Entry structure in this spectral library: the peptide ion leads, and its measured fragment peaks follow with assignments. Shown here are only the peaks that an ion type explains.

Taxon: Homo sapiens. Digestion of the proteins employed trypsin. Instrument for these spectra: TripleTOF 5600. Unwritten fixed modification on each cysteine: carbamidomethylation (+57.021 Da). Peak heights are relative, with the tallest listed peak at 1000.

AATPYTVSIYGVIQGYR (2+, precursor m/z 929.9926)
1355.742/403[y12] 1254.678/557[y11] 1155.600/1000[y10] 1068.574/439[y9] 955.516/785[y8]
850.438/154[y15-NH3^2] 792.440/499[y7] 686.360/140[b7-H2O] 636.346/404[y5] 587.273/124[b6-H2O]
523.267/193[y4] 506.240/162[y4-NH3]
Conf.: confident

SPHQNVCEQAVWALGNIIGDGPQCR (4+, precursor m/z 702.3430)
1151.504/143[b10] 1129.539/79[y10] 902.403/112[y8] 789.322/467[y7] 754.353/98[b13^2]
732.312/144[y6] 663.310/76[b6] 625.779/112[b11^2] 617.289/1000[y5] 600.263/74[y5-NH3]
576.249/139[b10^2] 560.254/112[y4] 540.737/89[b9^2] 463.217/94[y3] 258.122/114[int WA]
86.096/256[immonium L/I]
Conf.: confident